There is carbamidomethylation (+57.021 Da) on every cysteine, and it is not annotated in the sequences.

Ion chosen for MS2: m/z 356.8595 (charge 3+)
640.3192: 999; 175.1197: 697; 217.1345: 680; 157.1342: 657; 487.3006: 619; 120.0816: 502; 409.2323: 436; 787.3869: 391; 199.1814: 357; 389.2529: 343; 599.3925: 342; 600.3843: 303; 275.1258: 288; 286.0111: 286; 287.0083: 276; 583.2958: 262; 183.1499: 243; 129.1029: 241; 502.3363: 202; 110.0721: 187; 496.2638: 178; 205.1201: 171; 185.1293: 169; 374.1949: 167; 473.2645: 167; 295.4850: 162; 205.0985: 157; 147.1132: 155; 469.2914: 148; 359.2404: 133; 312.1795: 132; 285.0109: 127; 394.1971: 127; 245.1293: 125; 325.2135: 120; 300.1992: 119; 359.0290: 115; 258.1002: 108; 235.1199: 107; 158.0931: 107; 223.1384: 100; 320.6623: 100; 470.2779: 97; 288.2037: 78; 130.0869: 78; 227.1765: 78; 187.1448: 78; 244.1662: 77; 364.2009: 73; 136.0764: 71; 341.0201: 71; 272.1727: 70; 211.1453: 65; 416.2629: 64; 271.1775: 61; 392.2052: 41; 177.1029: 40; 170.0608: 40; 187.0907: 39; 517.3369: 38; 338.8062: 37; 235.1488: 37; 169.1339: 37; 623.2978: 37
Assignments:
640.3192  y6
175.1197  y1
217.1345  int(PF-CO)
157.1342  a2
120.0816  imm(F)
409.2323  y3
787.3869  y7
583.2958  y5
183.1499  int(LP-CO)
110.0721  imm(H)
496.2638  y4
205.1201  y3^2
185.1293  b2
295.4850  y8^3
205.0985  int(FG)
312.1795  y2
394.1971  y7^2
245.1293  int(PF)
235.1199  int(PH)
158.0931  y1-NH3
320.6623  y6^2
211.1453  int(LP)
392.2052  y3-NH3
177.1029  int(FG-CO)
623.2978  y6-NH3
Ranking:
  ALPFGSSPHR | confident, 99%
Mods: none; Elemental formula: C48H73N15O13; Monoisotopic mass: 1067.5512 Da; Explained intensity: 54%; Protein match: Osteopetrosis-associated transmembrane protein 1 (OSTM1, Q86WC4); Taxon: Homo sapiens; Order not shown by the fragments: A1-L2

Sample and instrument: Sampled organism(s): Homo sapiens. The spectra were recorded with HCD fragmentation.